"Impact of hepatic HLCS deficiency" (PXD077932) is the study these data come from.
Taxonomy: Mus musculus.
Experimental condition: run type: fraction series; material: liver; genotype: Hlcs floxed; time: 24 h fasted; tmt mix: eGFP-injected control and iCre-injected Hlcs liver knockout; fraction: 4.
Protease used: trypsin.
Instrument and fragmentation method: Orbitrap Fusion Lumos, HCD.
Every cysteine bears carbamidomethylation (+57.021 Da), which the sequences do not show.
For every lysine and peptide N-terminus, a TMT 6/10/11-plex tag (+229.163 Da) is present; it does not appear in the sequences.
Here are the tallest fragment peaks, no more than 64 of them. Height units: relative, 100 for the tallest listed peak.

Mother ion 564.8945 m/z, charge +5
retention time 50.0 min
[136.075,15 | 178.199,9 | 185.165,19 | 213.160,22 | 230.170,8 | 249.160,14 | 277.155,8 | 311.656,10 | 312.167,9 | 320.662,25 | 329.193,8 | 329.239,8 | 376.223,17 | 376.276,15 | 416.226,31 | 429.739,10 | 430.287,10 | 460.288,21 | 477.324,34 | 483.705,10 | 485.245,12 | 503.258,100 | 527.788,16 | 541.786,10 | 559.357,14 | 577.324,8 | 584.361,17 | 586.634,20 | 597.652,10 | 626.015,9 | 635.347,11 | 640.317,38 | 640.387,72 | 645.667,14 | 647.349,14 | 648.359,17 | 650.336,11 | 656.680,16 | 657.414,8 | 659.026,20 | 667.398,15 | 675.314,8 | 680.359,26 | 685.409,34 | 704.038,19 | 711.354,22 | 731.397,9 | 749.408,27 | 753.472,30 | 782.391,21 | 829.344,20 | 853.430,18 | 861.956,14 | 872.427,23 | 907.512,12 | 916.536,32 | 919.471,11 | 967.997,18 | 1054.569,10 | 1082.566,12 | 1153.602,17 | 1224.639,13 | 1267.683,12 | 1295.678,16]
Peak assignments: cleaved tag at 230.170, y6-H2O++ at 311.656, y3-NH3 at 312.167, y6++ at 320.662, y3 at 329.193, b1 at 329.239, y4 at 416.226, b2 at 430.287, y5-H2O at 485.245, y5 at 503.258, b3 at 577.324, b4-CH4SO at 584.361, b14+++ at 586.634, y6 at 640.317, y19+++ at 645.667, b4 at 648.359, b16+++ at 656.680, b17+++ at 680.359, b5-CH4SO at 685.409, b18+++ at 704.038, y7 at 711.354, b5-H2O at 731.397, b5 at 749.408, y8 at 782.391, y9 at 853.430, y17++ at 861.956, y18++ at 919.471, y19++ at 967.997, b19-NH3++ at 1082.566
Rank 1: VTM(+15.99)ATHPDGFRLEGPLAAAHSSGPR
Certainty: 99%
Mods: oxidation on M3
Mass error: +0.8 ppm
Matched intensity: 49%
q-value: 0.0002
From protein: Aspartate dehydrogenase domain-containing protein (Aspdh, Q9DCQ2)
Position in protein: 152-176
Species: Mus musculus
Order not shown by the fragments: G9-G14, P15-L16, G23-R25